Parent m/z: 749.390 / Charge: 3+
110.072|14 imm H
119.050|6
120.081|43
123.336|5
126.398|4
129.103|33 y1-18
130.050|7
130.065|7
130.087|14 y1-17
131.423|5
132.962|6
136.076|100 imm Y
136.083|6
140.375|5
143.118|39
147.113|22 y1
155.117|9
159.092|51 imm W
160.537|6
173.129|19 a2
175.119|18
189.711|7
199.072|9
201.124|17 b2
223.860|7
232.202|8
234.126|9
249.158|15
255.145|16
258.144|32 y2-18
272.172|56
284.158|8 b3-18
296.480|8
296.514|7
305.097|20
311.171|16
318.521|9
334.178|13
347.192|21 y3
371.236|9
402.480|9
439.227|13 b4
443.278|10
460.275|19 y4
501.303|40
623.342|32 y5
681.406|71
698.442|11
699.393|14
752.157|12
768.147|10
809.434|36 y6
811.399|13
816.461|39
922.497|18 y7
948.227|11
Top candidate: LSTHLQQEGSELLWYLAEK as its M+1 isotope
ID confidence: high
Modifications: none; Molecular formula: C102H157N25O32; Calculated mass: 2244.1426 Da; Matched intensity: 42%; Bonds covered: 8 of 18; Precursor neutral mass: 2245.148 Da (M+1 peak); Order not shown by the fragments: L1-S2, T3-H4, L5-L12, A17-E18

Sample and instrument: The origin of the sample is Homo sapiens. Enzyme used for proteolysis: trypsin. Peptide fragmentation: HCD.